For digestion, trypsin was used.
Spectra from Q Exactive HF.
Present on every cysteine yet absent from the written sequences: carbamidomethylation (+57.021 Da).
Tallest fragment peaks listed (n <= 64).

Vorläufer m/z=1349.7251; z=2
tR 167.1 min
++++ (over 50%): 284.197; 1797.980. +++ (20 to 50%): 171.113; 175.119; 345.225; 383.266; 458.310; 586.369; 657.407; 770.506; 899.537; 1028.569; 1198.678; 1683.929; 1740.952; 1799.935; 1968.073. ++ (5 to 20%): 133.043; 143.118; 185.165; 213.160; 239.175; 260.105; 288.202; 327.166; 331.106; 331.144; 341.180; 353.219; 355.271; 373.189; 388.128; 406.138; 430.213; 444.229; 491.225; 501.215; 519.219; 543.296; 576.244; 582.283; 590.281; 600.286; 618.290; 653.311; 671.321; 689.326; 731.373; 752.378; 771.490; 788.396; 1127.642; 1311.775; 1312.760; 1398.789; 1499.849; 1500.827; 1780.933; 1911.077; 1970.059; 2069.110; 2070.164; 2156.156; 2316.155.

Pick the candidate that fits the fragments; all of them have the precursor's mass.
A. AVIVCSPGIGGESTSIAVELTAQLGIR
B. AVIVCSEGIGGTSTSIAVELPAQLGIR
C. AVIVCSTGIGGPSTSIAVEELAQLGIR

Answer: C
Matched b and y ions: 13 for A, 13 for B and 28 for C.

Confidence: very strong, 99%
Annotated peaks: 133.043 Imm-C(cam) | 143.118 a2 | 171.113 b2 | 175.119 y1 | 185.165 VI-CO internal | 213.160 VI internal | 260.105 VC internal | 284.197 b3 | 288.202 y2 | 345.225 y3 | 355.271 a4 | 373.189 IVC internal | 383.266 b4 | 406.138 CSTG internal | 458.310 y4 | 543.296 b5 | 586.369 y5 | 657.407 y6 | 731.373 b7 | 788.396 b8 | 899.537 y8 | 1028.569 y9 | 1127.642 y10 | 1198.678 y11 | 1311.775 y12 | 1398.789 y13 | 1499.849 y14 | 1683.929 y16 | 1740.952 y17 | 1780.933 y18-NH3 | 1797.980 y18 | 1799.935 b19 | 1911.077 y19 | 1968.073 y20 | 2069.110 y21 | 2156.156 y22 | 2316.155 y23